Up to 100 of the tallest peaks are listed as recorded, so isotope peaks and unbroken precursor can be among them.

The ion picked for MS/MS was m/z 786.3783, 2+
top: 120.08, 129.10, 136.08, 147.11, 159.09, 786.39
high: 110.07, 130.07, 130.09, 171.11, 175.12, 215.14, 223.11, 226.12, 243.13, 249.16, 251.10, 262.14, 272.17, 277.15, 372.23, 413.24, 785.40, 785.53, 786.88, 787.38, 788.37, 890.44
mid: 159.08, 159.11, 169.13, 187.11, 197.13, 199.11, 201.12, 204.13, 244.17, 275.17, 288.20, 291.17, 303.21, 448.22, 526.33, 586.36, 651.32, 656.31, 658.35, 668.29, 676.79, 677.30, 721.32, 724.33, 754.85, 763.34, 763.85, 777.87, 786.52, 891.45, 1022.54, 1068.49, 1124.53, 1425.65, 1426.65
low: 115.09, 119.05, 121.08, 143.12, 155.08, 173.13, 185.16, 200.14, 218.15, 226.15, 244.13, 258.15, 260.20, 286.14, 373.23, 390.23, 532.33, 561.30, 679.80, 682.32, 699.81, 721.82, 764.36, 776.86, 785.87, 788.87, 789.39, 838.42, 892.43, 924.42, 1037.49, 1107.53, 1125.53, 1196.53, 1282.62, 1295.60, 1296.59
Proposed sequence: RIYVENDFSWDK - confident, 99%
PTMs: none; Backbone bonds with an ion: 6 of 11; Protein: Integrin alpha-IIb (ITGA2B, P08514); Residues: 184-195; Measured neutral mass: 1570.742 Da; Peptide ends: one end was not made by the enzyme; Residues whose order the peaks leave open: R1-V4, E5-D7
Peak identities: y1 = 147.11; y2 = 262.14; y3 = 448.22; y5 = 682.32; b4 = 532.33; b7 = 890.44; b8 = 1037.49; b9 = 1124.53; b11 = 1425.65; y1-H2O = 129.10; y1-NH3 = 130.09; y2-H2O = 244.13; y11-NH3++ = 699.81; b9-NH3 = 1107.53; precursor-NH3++ = 777.87; immonium F = 120.08; immonium Y = 136.08; immonium W = 159.09; immonium F iso1 = 121.08; b7 iso1 = 891.45; b11 iso1 = 1426.65

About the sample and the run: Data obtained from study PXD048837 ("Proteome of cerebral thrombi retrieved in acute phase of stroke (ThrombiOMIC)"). Sample species: Homo sapiens. Recorded for this sample: material: cerebral thrombus; clinical group: acute ischemic stroke with large vessel occlusion; treatment: mechanical thrombectomy; extract: gel portion 130-40 kDa, in-gel tryptic digest. The digesting enzyme was trypsin. These are HCD spectra acquired on Q Exactive.